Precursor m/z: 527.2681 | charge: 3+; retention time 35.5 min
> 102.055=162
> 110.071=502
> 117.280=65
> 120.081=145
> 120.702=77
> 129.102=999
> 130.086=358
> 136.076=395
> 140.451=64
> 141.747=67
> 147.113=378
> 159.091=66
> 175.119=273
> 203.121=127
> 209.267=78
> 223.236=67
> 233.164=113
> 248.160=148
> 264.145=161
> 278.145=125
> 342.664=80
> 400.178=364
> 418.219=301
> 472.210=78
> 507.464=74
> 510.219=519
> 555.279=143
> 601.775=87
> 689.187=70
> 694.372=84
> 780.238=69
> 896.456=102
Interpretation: RFNHEDYGLSITK [99%]
Chemical formula: C70H106N20O22
Mass error: +2.2 ppm
Cleavages seen: 7 of 12
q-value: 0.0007
Species: Homo sapiens
Measured neutral mass: 1578.782 Da
Order taken from the database: R1-N3, Y7-G8, L9-I11
Peak identities:
102.055	immonium E
110.071	immonium H
120.081	immonium F
129.102	y1-H2O
130.086	y1-NH3
136.076	immonium Y
147.113	y1
248.160	y2
278.145	b4^2
342.664	b5^2
400.178	b6^2
418.219	b3
510.219	b8^2
555.279	b4

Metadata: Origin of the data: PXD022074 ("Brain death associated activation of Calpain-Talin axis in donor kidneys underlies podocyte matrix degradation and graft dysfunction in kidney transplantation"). Organism(s): Homo sapiens. Protease for the digest: trypsin. Spectra from Q Exactive HF.